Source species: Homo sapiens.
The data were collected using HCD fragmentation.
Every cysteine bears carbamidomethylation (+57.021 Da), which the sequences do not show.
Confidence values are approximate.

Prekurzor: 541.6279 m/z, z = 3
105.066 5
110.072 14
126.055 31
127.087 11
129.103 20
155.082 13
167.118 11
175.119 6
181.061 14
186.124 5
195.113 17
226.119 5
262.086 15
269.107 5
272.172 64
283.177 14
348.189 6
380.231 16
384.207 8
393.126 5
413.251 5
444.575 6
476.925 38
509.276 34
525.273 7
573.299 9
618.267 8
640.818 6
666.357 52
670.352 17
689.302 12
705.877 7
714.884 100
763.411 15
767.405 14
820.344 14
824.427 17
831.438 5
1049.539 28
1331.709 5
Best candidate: PPPPGKPQGPPPQGGSK
Confidence: almost certain, 99%
Next best: nothing close
Theoretical neutral mass: 1621.8576 Da; Matched intensity: 69%; Cleavages seen: 9 of 16; Taxon: Homo sapiens; Precursor neutral mass: 1621.862 Da
Fragment assignments:
127.087,internal-PG-CO
129.103,y1-H2O
155.082,internal-PG
167.118,a2
186.124,internal-GK
195.113,b2
226.119,internal-PQ
283.177,internal-PGK
348.189,y4
380.231,internal-PPGK
384.207,y8++
444.575,y14+++
476.925,y15+++
509.276,y16+++
525.273,y11++
573.299,y6
666.357,y14++
670.352,y7
705.877,y15-H2O++
714.884,y15++
763.411,y16++
767.405,y8
824.427,y9
1049.539,y11
1331.709,y14